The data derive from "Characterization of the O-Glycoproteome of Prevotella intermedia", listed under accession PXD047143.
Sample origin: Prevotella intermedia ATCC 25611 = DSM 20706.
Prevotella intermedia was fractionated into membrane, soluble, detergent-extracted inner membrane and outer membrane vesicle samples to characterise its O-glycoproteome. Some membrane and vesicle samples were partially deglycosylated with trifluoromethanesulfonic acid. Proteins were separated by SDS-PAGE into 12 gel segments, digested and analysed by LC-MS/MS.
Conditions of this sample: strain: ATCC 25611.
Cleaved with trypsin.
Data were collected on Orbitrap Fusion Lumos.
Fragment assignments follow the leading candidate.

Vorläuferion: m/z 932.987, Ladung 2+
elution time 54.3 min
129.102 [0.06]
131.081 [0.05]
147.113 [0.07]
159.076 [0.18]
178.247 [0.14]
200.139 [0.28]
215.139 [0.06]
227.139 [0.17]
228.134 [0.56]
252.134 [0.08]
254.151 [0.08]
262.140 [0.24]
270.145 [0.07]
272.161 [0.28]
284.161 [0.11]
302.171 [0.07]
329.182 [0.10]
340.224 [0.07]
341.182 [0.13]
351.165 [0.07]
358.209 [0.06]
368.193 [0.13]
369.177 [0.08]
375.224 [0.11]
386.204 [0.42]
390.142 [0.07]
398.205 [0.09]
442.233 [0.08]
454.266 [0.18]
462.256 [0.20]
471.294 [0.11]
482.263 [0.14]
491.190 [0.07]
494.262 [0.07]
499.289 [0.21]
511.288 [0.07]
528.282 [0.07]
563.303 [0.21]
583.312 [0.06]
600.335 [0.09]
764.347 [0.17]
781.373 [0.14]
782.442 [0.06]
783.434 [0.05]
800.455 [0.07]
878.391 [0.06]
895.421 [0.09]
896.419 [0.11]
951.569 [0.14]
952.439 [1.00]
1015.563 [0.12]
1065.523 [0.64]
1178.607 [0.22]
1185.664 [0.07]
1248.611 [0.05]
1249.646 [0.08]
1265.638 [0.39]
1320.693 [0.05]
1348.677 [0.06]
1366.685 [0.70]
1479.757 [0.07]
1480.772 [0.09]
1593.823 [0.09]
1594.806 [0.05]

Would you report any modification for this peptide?
Yes, it has dioxidation on W12.

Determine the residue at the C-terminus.
Lysine, i.e. K.

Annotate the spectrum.
y(8) (952.439) | y(12) (1366.685) | y(9) (1065.523) | IN internal (228.134) | b(4) (386.204) | y(11) (1265.638) | b(3) (272.161) | IN-28 internal (200.139) | y(2) (262.140) | y(10) (1178.607) | b(5) (499.289) | y(5) (563.303) | y(4) (462.256) | b(2) (159.076) | y(6)-17 (764.347) | y(6) (781.373) | b(5)-17 (482.263) | b(4)-18 (368.193) | ITS-18 internal (284.161) | y(3) (375.224) | a(5) (471.294) | NIT internal (329.182) | y(13) M+1 (1480.772) | b(6) (600.335) | y(7) (895.421) | y(14) (1593.823) | b(4)-17 (369.177) | b(3)-18 (254.151) | y(13) (1479.757) | b(8) (800.455) | ITS internal (302.171) | y(1) (147.113) | GNW(diox) internal (390.142) | GNW(diox)T internal (491.190) | IT internal (215.139) | y(12)-18 (1348.677) | b(8)-18 (782.442) | a(4) (358.209) | y(7)-17 (878.391) | y(1)-18 (129.102) | b(6)-17 (583.312) | y(11)-17 (1248.611) | a(2) (131.081)

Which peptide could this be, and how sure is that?
SAINITSLLGNW(diox)TSLDK
How sure: fairly confident

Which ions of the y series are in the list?
y1, y2, y3, y4, y5, y6, y7, y8, y9, y10, y11, y12, y13 and y14.

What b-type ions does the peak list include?
b2, b3, b4, b5, b6 and b8.

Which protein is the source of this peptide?
Lipocalin-like domain-containing protein (CTM50_04820, A0A2D3NAM2), residues 106 to 122 (not unique: other genes encoding it, 11).